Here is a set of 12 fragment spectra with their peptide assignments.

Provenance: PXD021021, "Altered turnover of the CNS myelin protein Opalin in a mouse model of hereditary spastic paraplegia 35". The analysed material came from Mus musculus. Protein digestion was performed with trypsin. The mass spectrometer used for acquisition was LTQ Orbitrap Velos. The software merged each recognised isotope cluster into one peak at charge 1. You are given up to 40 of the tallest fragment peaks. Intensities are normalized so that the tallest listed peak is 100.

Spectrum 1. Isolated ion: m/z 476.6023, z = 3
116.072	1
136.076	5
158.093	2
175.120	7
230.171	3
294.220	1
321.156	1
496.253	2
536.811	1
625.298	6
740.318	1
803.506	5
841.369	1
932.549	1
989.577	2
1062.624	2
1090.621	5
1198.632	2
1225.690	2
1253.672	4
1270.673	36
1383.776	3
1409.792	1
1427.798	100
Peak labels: 1427.798 (p); 175.120 (y1); 625.298 (y5); 1090.621 (b6); 803.506 (b3); 136.076 (imm Y); 1253.672 (b7); 230.171 (intact tag); 1062.624 (a6); 496.253 (y4); 989.577 (b5); 158.093 (y1-NH3); 1225.690 (a7); 294.220 (b1^2); 841.369 (y7); 321.156 (y2-NH3); 536.811 (b6-H2O^2); 932.549 (b4); 740.318 (y6)
Plausible peptides:
* [TMT6plex]-K[TMT6plex]TDEGTYR - 99%
Modified residues: a TMT 6/10/11-plex tag on the N-terminus and a TMT 6/10/11-plex tag on K1; Precursor mass error: +2.0 ppm; Intensity explained: 78%; Measured neutral mass: 1426.785 Da

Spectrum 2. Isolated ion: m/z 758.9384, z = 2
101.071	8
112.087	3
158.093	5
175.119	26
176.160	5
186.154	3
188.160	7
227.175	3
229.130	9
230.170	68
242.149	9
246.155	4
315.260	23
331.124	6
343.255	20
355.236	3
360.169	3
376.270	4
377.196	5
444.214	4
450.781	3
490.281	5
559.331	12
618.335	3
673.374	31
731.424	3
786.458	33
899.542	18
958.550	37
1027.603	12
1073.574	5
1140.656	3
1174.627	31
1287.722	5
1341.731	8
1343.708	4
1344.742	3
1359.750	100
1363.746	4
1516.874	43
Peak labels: 230.170 (intact tag); 1516.874 (p); 958.550 (y8); 786.458 (b5); 673.374 (b4); 1174.627 (y10); 175.119 (y1); 315.260 (a1); 343.255 (b1); 899.542 (b6); 1027.603 (b7); 559.331 (b3); 242.149 (internal LQ); 229.130 (y2-NH3); 101.071 (imm Q); 331.124 (internal TDN); 490.281 (y4); 377.196 (y3); 158.093 (y1-NH3); 1073.574 (y9); 246.155 (y2); 731.424 (y6); 355.236 (internal LLQ); 360.169 (y3-NH3); 618.335 (y5); 112.087 (imm R-NH3); 227.175 (internal LL)
Plausible peptides:
* [TMT6plex]-ITDNLLQLMAR - 99%
Modified residues: a TMT 6/10/11-plex tag on the N-terminus; Precursor mass error: -1.5 ppm; Intensity explained: 74%; Measured neutral mass: 1515.862 Da

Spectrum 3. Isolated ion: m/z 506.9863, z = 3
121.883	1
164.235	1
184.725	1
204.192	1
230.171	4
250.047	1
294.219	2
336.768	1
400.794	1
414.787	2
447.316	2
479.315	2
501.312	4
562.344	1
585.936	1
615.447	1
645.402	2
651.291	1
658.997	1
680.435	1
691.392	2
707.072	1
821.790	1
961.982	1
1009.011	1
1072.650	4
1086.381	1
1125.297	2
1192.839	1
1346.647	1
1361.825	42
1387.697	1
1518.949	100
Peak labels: 1518.949 (p); 230.171 (intact tag); 501.312 (p-NH3^3); 1072.650 (b5); 479.315 (b4^2); 447.316 (y2); 691.392 (y4); 294.219 (b1^2); 414.787 (b3^2); 562.344 (y3)
Plausible peptides:
* [TMT6plex]-K[TMT6plex]LQEDAK[TMT6plex] - 90%
Modified residues: a TMT 6/10/11-plex tag on the N-terminus, a TMT 6/10/11-plex tag on K1 and a TMT 6/10/11-plex tag on K7; Precursor mass error: -1.0 ppm; Intensity explained: 64%; Measured neutral mass: 1517.937 Da

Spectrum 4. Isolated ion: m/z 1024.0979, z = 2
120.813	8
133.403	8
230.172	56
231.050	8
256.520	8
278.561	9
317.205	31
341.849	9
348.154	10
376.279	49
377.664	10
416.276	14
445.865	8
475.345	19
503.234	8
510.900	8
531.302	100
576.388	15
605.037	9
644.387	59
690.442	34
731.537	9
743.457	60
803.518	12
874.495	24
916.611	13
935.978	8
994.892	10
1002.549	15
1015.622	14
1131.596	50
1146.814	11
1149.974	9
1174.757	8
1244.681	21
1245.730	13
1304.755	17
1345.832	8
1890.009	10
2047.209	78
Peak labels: 531.302 (b3); 2047.209 (p); 743.457 (b5); 644.387 (b4); 230.172 (intact tag); 1131.596 (b8); 376.279 (y1); 690.442 (y4); 317.205 (b1); 874.495 (b6); 1244.681 (b9); 475.345 (y2); 1304.755 (y9); 1002.549 (b7); 576.388 (y3); 416.276 (b2); 916.611 (y6); 803.518 (y5)
Plausible peptides:
* [TMT6plex]-SVDLVMQELINTVK[TMT6plex] - 99%
Modified residues: a TMT 6/10/11-plex tag on the N-terminus and a TMT 6/10/11-plex tag on K14; Precursor mass error: +0.6 ppm; Intensity explained: 77%; Measured neutral mass: 2046.181 Da

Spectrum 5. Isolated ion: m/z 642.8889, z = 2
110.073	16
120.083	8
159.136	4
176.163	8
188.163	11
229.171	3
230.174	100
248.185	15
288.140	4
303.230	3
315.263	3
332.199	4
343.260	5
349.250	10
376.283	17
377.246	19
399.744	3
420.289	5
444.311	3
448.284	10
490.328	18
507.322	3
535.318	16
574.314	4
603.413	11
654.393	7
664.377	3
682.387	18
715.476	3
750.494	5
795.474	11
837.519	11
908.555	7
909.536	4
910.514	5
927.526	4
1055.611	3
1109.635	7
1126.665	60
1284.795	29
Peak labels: 230.174 (intact tag); 1284.795 (p); 377.246 (b1); 490.328 (y2); 682.387 (b4); 376.283 (y1); 535.318 (b3); 795.474 (b5); 837.519 (y5); 603.413 (y3); 349.250 (a1); 448.284 (b2); 120.083 (imm F); 654.393 (a4); 908.555 (y6); 420.289 (a2); 664.377 (b4-H2O); 507.322 (a3)
Plausible peptides:
* [TMT6plex]-FASFINK[TMT6plex] - 99%
Modified residues: a TMT 6/10/11-plex tag on the N-terminus and a TMT 6/10/11-plex tag on K7; Precursor mass error: -0.9 ppm; Intensity explained: 63%; Measured neutral mass: 1283.763 Da

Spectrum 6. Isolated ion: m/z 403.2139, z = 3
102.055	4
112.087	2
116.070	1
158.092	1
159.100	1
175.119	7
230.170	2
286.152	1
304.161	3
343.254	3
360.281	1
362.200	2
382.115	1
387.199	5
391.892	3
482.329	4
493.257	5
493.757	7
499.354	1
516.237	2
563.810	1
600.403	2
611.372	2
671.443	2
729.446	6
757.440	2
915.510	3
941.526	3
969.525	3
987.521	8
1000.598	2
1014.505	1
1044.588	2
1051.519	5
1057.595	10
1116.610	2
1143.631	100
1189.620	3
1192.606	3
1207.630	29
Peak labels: 1207.630 (p); 175.119 (y1); 729.446 (a4); 387.199 (y3-CH4SO); 482.329 (b2-NH3); 102.055 (imm E); 304.161 (y2); 343.254 (b1); 969.525 (b6-CH4SO); 600.403 (a3); 112.087 (imm R-NH3); 611.372 (b3-NH3); 757.440 (b4); 516.237 (y4-CH4SO); 230.170 (intact tag); 499.354 (b2); 286.152 (y2-H2O); 158.092 (y1-NH3)
Plausible peptides:
* [TMT6plex]-LREEM[Oxidation]ER - 90%
Modified residues: a TMT 6/10/11-plex tag on the N-terminus and oxidation on M5; Precursor mass error: -2.6 ppm; Intensity explained: 33%; Measured neutral mass: 1206.620 Da

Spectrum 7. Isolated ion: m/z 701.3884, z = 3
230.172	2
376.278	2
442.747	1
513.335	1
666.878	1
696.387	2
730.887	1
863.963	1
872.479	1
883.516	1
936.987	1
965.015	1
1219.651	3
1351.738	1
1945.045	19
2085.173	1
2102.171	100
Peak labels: 1219.651 (b6); 376.278 (y1); 230.172 (intact tag); 513.335 (y2); 666.878 (b7^2); 883.516 (y5); 863.963 (y10-NH3^2); 872.479 (y10^2); 730.887 (b8^2)
Plausible peptides:
* [TMT6plex]-EQMEK[TMT6plex]DIQEHK[TMT6plex] - 90%
Modified residues: a TMT 6/10/11-plex tag on the N-terminus, a TMT 6/10/11-plex tag on K5 and a TMT 6/10/11-plex tag on K11; Precursor mass error: -0.6 ppm; Intensity explained: 10%; Measured neutral mass: 2101.143 Da

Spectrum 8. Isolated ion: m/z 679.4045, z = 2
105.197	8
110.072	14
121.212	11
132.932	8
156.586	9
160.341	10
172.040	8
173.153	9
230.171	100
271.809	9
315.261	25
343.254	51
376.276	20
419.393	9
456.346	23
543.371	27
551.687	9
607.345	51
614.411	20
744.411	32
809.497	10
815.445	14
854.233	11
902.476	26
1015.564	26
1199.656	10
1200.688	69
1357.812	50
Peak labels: 230.171 (intact tag); 343.254 (b1); 607.345 (y3); 1357.812 (p); 744.411 (y4); 543.371 (b3); 1015.564 (y7); 902.476 (y6); 315.261 (a1); 456.346 (b2); 614.411 (b4); 376.276 (y1); 815.445 (y5); 110.072 (imm H)
Plausible peptides:
* [TMT6plex]-IISAHGC[Propionamide]K[TMT6plex] - 99%
Modified residues: a TMT 6/10/11-plex tag on the N-terminus, propionamide on C7 and a TMT 6/10/11-plex tag on K8; Precursor mass error: -0.7 ppm; Intensity explained: 72%; Measured neutral mass: 1356.794 Da

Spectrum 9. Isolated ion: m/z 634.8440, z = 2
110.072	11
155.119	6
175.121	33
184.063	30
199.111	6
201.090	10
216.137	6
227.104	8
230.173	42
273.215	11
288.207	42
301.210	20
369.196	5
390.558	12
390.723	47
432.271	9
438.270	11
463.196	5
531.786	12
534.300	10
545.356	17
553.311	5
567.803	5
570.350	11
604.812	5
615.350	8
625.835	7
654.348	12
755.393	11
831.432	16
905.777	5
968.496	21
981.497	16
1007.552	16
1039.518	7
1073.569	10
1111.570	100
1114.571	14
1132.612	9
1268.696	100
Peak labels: 1268.696 (p); 288.207 (y2); 230.173 (intact tag); 175.121 (y1); 968.496 (y8); 301.210 (b1); 981.497 (b7); 831.432 (y7); 654.348 (b4); 755.393 (b5); 438.270 (b2); 110.072 (imm H); 273.215 (a1); 615.350 (y5); 625.835 (p-H2O^2); 369.196 (b5-H2O^2)
Plausible peptides:
* [TMT6plex]-AHSETPEIR - 99%
Modified residues: a TMT 6/10/11-plex tag on the N-terminus; Precursor mass error: +0.9 ppm; Intensity explained: 50%; Measured neutral mass: 1267.673 Da

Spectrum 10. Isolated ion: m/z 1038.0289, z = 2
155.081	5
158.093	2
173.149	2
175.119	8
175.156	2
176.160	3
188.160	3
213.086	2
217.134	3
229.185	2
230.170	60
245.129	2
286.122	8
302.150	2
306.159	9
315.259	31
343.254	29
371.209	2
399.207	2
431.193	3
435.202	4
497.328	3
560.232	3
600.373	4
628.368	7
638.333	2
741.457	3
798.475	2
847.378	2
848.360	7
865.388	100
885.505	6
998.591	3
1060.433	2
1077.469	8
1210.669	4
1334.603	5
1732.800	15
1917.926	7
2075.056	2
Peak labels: 865.388 (y7); 230.170 (intact tag); 315.259 (a1); 343.254 (b1); 1732.800 (y16); 306.159 (y2); 175.119 (y1); 286.122 (internal PGM); 1077.469 (y9); 628.368 (b4); 848.360 (y7-NH3); 885.505 (b7); 155.081 (internal PG); 1334.603 (y12); 600.373 (a4); 1210.669 (b10); 435.202 (y3); 998.591 (b8); 217.134 (internal PF-CO); 741.457 (b5); 431.193 (internal PFGE); 560.232 (internal PFGEE); 497.328 (b3); 302.150 (internal GMI); 245.129 (internal PF); 1060.433 (y9-NH3); 798.475 (b6); 399.207 (internal PGMI); 213.086 (internal PD); 2075.056 (p); 847.378 (y7-H2O); 158.093 (y1-NH3)
Plausible peptides:
* [TMT6plex]-LPGMIGSLPDPFGEEMR - 99%
Modified residues: a TMT 6/10/11-plex tag on the N-terminus; Precursor mass error: +0.1 ppm; Intensity explained: 94%; Measured neutral mass: 2074.043 Da

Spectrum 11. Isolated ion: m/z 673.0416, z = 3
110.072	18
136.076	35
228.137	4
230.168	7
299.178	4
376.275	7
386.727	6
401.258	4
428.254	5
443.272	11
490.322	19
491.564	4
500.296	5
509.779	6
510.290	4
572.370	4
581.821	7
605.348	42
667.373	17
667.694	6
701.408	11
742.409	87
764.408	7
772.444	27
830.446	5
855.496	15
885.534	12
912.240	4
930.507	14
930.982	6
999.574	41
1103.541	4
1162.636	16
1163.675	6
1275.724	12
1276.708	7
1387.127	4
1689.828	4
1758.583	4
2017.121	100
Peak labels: 2017.121 (p); 742.409 (y4); 605.348 (y3); 999.574 (b7); 136.076 (imm Y); 772.444 (b5); 490.322 (y2); 110.072 (imm H); 667.373 (p-NH3^3); 1162.636 (b8); 855.496 (y5); 885.534 (b6); 1275.724 (b9); 701.408 (b4); 764.408 (b11^2); 376.275 (y1); 509.779 (y6^2); 428.254 (y5^2); 830.446 (y12^2); 572.370 (b3); 228.137 (internal LN)
Plausible peptides:
* [TMT6plex]-QTLEALNYLHDNK[TMT6plex] - 99%
Modified residues: a TMT 6/10/11-plex tag on the N-terminus and a TMT 6/10/11-plex tag on K13; Precursor mass error: -0.8 ppm; Intensity explained: 82%; Measured neutral mass: 2016.103 Da

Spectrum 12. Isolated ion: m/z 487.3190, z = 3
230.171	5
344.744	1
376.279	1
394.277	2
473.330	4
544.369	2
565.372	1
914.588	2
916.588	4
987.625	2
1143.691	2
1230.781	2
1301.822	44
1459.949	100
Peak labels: 1459.949 (p); 230.171 (intact tag); 916.588 (b4); 473.330 (y2); 544.369 (y3); 987.625 (b5); 394.277 (b3^2); 565.372 (y6^2); 344.744 (b2^2); 376.279 (y1)
Plausible peptides:
* [TMT6plex]-TK[TMT6plex]VEAPK[TMT6plex] - 90%
Modified residues: a TMT 6/10/11-plex tag on the N-terminus, a TMT 6/10/11-plex tag on K2 and a TMT 6/10/11-plex tag on K7; Precursor mass error: -1.8 ppm; Intensity explained: 71%; Measured neutral mass: 1458.935 Da